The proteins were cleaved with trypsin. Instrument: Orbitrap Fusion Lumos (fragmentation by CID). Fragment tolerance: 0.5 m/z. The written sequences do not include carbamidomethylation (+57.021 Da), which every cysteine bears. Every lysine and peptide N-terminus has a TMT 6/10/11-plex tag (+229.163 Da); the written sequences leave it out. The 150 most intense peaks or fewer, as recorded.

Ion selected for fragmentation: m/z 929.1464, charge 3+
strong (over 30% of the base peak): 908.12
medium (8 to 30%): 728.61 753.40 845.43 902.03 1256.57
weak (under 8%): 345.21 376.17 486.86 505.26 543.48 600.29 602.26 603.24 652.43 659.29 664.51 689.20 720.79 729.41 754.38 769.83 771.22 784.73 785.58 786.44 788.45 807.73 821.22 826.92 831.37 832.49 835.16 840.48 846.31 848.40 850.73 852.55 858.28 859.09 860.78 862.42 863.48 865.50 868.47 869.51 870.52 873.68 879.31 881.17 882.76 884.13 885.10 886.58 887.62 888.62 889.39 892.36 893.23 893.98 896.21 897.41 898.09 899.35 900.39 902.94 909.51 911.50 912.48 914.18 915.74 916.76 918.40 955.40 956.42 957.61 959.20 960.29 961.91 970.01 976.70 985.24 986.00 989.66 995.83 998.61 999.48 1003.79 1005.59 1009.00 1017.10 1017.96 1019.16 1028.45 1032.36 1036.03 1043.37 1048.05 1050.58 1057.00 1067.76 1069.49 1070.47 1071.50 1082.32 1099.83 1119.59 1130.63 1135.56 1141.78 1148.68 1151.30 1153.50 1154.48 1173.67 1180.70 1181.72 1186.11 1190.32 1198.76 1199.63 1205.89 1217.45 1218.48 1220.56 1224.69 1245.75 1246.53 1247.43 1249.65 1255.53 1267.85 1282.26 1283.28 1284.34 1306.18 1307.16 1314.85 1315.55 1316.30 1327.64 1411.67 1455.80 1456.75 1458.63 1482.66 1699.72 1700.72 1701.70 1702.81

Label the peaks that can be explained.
[(376.17, "y1 +K"), (652.43, "y3 +FE"), (753.40, "y4 +T"), (955.40, "y6 +SD"), (1070.47, "y7 +D"), (1217.45, "y8 +M[Oxidation]"), (1458.63, "y10 +QI"), (1700.72, "y12 +LE"), (999.48, "y15(2+) +PAE"), (1327.64, "b10"), (664.51, "b10(2+)"), (1455.80, "b11 +Q"), (728.61, "b11(2+)"), (1017.10, "b16(2+)"), (754.38, "y4 isotope"), (1071.50, "y7 isotope"), (1218.48, "y8 isotope"), (1456.75, "b11 isotope"), (1701.70, "y12 isotope")]

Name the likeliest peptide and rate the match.
TTTRVPAELEQIM[Oxidation]DSDTFEK
Certainty: 99%

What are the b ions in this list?
b10, b11 and b16.